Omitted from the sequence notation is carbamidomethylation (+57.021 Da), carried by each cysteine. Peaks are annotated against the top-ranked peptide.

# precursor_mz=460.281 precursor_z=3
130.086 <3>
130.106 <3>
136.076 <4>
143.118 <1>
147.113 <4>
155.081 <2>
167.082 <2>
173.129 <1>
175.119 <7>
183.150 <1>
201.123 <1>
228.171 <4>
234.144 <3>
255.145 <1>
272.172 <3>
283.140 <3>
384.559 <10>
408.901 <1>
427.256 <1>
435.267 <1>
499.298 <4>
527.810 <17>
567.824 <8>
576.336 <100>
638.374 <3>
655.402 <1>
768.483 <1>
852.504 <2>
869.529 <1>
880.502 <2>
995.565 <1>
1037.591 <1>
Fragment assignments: 175.119 (y1) | 272.172 (y2) | 655.402 (y5) | 768.483 (y6) | 869.529 (y7) | 435.267 (y7++) | 499.298 (y8++) | 527.810 (y9++) | 576.336 (y10++) | 384.559 (y10+++) | 427.256 (y11+++) | 228.171 (b2) | 255.145 (y2-NH3) | 638.374 (y5-NH3) | 1037.591 (y9-NH3) | 567.824 (y10-NH3++) | 155.081 (int. PG) | 283.140 (int. PGQ)
Proposed sequence: VKPGQTIQVRPR, confident
Mods: none; Formula: C60H107N21O16; Theoretical neutral mass: 1377.8205 Da; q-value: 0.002; Neutral mass: 1377.821 Da; Residues the ladder does not order: Q8-R10

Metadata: Proteolysis: trypsin. Acquisition was done on Q Exactive.